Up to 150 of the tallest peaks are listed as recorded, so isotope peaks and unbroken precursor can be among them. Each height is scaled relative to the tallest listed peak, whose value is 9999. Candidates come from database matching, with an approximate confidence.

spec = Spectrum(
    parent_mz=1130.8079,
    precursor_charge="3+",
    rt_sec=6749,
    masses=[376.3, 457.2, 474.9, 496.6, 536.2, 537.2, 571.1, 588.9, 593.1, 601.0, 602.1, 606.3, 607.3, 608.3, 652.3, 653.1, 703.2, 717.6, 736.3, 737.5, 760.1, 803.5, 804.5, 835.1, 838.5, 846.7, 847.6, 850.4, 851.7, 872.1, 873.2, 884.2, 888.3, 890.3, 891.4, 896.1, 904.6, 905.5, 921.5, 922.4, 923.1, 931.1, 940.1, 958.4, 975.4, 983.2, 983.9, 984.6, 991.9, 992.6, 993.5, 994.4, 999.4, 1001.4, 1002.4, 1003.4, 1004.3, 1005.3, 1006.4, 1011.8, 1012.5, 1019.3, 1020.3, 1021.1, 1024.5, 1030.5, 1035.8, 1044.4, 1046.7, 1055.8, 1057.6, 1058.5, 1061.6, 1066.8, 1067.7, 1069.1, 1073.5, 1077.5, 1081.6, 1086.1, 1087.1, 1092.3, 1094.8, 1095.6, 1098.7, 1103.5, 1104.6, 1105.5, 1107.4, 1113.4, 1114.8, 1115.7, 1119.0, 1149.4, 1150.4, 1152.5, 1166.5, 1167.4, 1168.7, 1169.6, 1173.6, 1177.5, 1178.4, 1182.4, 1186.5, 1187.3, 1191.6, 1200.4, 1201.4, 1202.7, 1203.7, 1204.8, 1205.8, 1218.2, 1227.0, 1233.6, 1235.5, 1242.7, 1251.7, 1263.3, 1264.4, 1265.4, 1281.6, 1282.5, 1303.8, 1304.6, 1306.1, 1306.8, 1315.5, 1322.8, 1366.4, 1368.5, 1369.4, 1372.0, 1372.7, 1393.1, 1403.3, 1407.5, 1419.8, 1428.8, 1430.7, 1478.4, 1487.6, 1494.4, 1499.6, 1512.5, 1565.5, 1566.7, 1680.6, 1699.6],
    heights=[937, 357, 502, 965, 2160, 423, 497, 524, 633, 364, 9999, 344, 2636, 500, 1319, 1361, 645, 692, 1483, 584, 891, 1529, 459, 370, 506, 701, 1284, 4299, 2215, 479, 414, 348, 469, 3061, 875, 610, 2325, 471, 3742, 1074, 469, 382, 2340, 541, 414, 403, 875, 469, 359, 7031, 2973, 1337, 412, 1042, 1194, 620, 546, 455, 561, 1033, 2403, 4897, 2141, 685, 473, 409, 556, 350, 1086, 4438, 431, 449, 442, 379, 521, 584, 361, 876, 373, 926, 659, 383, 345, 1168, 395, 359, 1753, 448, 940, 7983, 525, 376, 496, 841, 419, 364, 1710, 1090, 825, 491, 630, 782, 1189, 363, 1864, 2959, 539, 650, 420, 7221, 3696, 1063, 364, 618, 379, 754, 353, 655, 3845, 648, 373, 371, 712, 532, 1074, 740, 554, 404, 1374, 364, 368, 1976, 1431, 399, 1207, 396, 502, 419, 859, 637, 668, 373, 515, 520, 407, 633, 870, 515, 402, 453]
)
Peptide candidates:
- (ac)-MEDDDNQEFDSGSADSSNTTPIAANEAC(cam)K(tmt) [0.99]
Mods: acetylation on the N-terminus, carbamidomethylation on C28 and a TMT 6/10/11-plex tag on K29
Molecular formula: C132[13C]4H209N36[15N]O60S2
Monoisotopic mass: 3389.3986 Da
Precursor error: +1.0 ppm
Share of listed intensity explained: 60%
Bonds covered: 19 of 28
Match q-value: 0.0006
Protein's organism: Paratrimastix pyriformis
Neutral mass: 3389.402 Da
Matched peaks: 376.3 is y1 | 536.2 is y2 | 537.2 is y2 iso1 | 602.1 is y9²⁺ | 607.3 is y3 | 608.3 is y3 iso1 | 652.3 is y10²⁺ | 736.3 is y4 | 737.5 is y4 iso1 | 760.1 is y12²⁺ | 803.5 is y13²⁺ | 850.4 is y5 | 890.3 is b7 | 891.4 is b7 iso1 | 904.6 is y15²⁺ or y6-NH3 | 921.5 is y6 | 922.4 is y6 iso1 | 940.1 is y16²⁺ | 983.9 is y17²⁺ | 992.6 is y7 | 993.5 is y7 iso1 | 1001.4 is b8-H2O | 1019.3 is b8 | 1020.3 is b8 iso1 | 1044.4 is b19²⁺ | 1046.7 is y19-H2O²⁺ | 1055.8 is y19²⁺ | 1086.1 is b20-H2O²⁺ | 1113.4 is y20²⁺ | 1149.4 is b9-NH3 | 1150.4 is b9-NH3 iso1 | 1166.5 is b9 | 1167.4 is b9 iso1 | 1186.5 is y21²⁺ | 1202.7 is y9 | 1203.7 is y9 iso1 | 1281.6 is b10 | 1282.5 is b10 iso1 | 1303.8 is y10 | 1304.6 is y10 iso1 | 1315.5 is y23²⁺ | 1368.5 is b11 | 1369.4 is b11 iso1 | 1407.5 is b12-H2O | 1512.5 is b13 | 1565.5 is b14-H2O | 1566.7 is b14-H2O iso1 | 1680.6 is b15-H2O

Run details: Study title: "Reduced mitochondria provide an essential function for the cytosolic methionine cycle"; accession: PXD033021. Sample organism: Paratrimastix pyriformis. Experimental condition: material: cells; tmt channels: differential centrifugation subcellular fractions (LOPIT). Protease used: trypsin. Note that the data were acquired on Orbitrap Fusion with CID fragmentation. MS2 resolution: low (0.5 m/z tolerance).